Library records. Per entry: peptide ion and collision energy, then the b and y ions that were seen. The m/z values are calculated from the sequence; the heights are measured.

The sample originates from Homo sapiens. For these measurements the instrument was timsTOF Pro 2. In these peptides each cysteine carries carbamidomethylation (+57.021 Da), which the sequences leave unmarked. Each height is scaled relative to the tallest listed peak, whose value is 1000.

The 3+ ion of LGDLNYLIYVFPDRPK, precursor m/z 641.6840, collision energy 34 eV
	400.2667;1000 "y3"
	513.2667;479 "b5"
	612.3464;831 "y5"
	676.3301;338 "b6"
	759.4148;1000 "y6"
	789.4141;972 "b7"
	858.4832;662 "y7"
	905.4803;1000 "y15(2+)"
	1021.5466;366 "y8"
	1065.5615;916 "b9"
	1134.6306;338 "y9"
	1410.7780;761 "y11"

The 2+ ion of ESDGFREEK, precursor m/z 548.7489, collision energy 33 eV
	561.2991;531 "y4"
	692.2998;975 "b6"
	708.3675;346 "y5"
	765.3890;519 "y6"
	821.3424;1000 "b7"
	880.4159;802 "y7"
	950.3850;864 "b8"
	967.4479;444 "y8"

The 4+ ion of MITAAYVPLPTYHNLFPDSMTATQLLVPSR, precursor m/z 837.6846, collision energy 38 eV
	245.1318;900 "b2"
	458.2722;1000 "y4"
	488.2537;400 "b5"
	571.3562;691 "y5"
	651.3171;754 "b6"
	652.3556;473 "y12(2+)"
	684.4403;327 "y6"
	750.3855;345 "b7"
	758.3954;473 "y14(2+)"
	812.4988;364 "y7"
	847.4382;173 "b8"
	888.4717;354 "y16(2+)"
	913.5466;409 "y8"
	1066.5297;382 "b19(2+)"
	1299.6729;754 "y23(2+)"

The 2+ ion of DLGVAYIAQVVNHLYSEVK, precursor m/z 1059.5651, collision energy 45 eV
	619.3086;714 "b6"
	803.4298;214 "b8"
	931.4883;398 "b9"
	989.5051;908 "y8"
	1088.5735;1000 "y9"
	1129.6252;418 "b11"
	1187.6418;224 "y10"
	1315.7004;265 "y11"

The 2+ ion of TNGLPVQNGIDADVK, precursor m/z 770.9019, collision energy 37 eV
	216.0979;1000 "b2"
	273.1194;452 "b3"
	361.2082;667 "y3"
	386.2034;496 "b4"
	432.2453;407 "y4"
	547.2722;496 "y5"
	582.3246;415 "b6"
	660.3563;252 "y6"
	717.3777;437 "y7"
	831.4207;459 "y8"
	959.4792;541 "y9"
	1058.5476;296 "y10"
	1155.6005;748 "y11"
	1295.6227;519 "b13"
	1325.7059;252 "y13"

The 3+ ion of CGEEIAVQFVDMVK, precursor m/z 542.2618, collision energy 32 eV
	218.0594;316 "b2"
	347.1020;393 "b3"
	377.2217;376 "y3"
	476.1446;504 "b4"
	492.2487;667 "y4"
	589.2286;419 "b5"
	591.3171;658 "y5"
	660.2657;1000 "b6"
	738.3855;778 "y6"
	866.4440;291 "y7"
	887.3928;521 "b8"
	965.5125;539 "y8"

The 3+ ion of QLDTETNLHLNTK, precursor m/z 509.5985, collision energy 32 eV
	248.1605;689 "y2"
	362.2034;210 "y3"
	420.2403;739 "y7(2+)"
	470.7642;647 "y8(2+)"
	475.2875;479 "y4"
	535.2855;790 "y9(2+)"
	587.2672;378 "b5"
	612.3464;798 "y5"
	640.3175;672 "b11(2+)"
	643.3228;513 "y11(2+)"
	690.8413;1000 "b12(2+)"
	725.4304;538 "y6"
	839.4734;403 "y7"
	940.5211;395 "y8"
	1069.5636;454 "y9"
	1170.6113;420 "y10"

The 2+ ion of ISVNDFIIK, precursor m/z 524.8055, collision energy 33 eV
	201.1234;532 "b2"
	260.1969;879 "y2"
	373.2809;1000 "y3"
	520.3494;433 "y4"
	529.2617;199 "b5"
	635.3763;248 "y5"
	676.3301;376 "b6"
	749.4192;674 "y6"
	789.4141;354 "b7"
	848.4876;887 "y7"
	935.5197;695 "y8"

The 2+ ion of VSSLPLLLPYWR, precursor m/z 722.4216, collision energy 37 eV
	274.1397;321 "b3"
	361.1983;220 "y2"
	387.2238;209 "b4"
	597.3607;250 "b6"
	621.3143;246 "y4"
	710.4447;146 "b7"
	734.3984;504 "y5"
	823.5287;104 "b8"
	847.4825;198 "y6"
	960.5665;228 "y7"
	1057.6193;1000 "y8"
	1170.7034;194 "y9"
	1257.7354;183 "y10"